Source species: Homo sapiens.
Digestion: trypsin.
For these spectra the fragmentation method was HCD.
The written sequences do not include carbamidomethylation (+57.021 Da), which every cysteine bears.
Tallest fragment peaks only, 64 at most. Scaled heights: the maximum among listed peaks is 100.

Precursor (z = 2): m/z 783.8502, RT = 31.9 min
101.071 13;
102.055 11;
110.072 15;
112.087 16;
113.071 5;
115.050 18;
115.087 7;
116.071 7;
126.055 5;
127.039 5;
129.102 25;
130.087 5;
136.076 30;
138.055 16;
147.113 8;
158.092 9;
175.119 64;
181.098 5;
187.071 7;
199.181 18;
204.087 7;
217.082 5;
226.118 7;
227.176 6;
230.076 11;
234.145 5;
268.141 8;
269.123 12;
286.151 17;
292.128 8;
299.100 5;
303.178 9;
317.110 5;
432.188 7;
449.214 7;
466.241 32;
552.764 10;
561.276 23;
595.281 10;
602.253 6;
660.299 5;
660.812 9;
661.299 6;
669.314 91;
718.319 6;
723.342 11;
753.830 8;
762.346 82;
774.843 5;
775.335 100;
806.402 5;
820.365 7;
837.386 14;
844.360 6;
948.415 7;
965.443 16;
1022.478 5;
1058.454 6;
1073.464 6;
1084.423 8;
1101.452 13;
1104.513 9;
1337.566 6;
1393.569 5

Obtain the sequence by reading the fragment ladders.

The precursor, m/z 783.8502 with charge state 2+, has neutral mass 1565.686 Da.

y ladder as read from the C-terminus, with water plus a proton (19.018) as the base:
y1 175.119: +156.101 = R
y2 303.178: +128.059 = Q
y3 466.241: +163.063 = Y
y4 595.281: +129.040 = E
y5 723.342: +128.061 = Q
y6 837.386: +114.044 = N
y7 965.443: +128.057 = Q
Between the last y ion and the whole peptide (MH+): 601.25 = a stretch of undetermined residues

b ions read from the N-terminal end; the starting point is a proton (1.007):
b? 115.050: +114.043 = maybe N, or G + G
b? 230.076: +115.026 = D
b? 317.110: +87.034 = S
b? 602.253: +285.143 = tentatively E + R, or V + W, order unknown
b? 844.360: +242.107 = tentatively E + L/I, or N + Q, order unknown
b? 1101.452: +257.092 = tentatively C(+57.02) + P, or E + Q, order unknown
The whole peptide (MH+ - H2O) lies 447.23 above the last b ion, matching a stretch of undetermined residues

Combined: {114.043}DS{285.143}QNQEYQR. These steps give only the mass of each gap.

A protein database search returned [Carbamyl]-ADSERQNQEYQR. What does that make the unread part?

114.043: [Carbamyl]-A, 114.043 by calculation
285.143: ER, 285.144 by calculation
Calculated mass 1565.682 Da; observed 1565.686 Da.

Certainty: 99%
What each peak is:
- imm. Q, 101.071
- imm. E, 102.055
- imm. R-NH3, 112.087
- b1, 115.050
- imm. Y, 136.076
- y1-NH3, 158.092
- y1, 175.119
- int. SE, 217.082
- b2, 230.076
- y2-NH3, 286.151
- int. YQ, 292.128
- b3-H2O, 299.100
- y2, 303.178
- b3, 317.110
- y3-NH3, 449.214
- y3, 466.241
- y8-NH3++, 552.764
- y8++, 561.276
- y4, 595.281
- b5, 602.253
- y10++, 669.314
- y11-NH3++, 718.319
- y5, 723.342
- p-H2O++, 774.843
- p-NH3++, 775.335
- y6-NH3, 820.365
- y6, 837.386
- b7, 844.360
- y7-NH3, 948.415
- y7, 965.443
- a9, 1073.464
- b9-NH3, 1084.423
- b9, 1101.452
- y8-NH3, 1104.513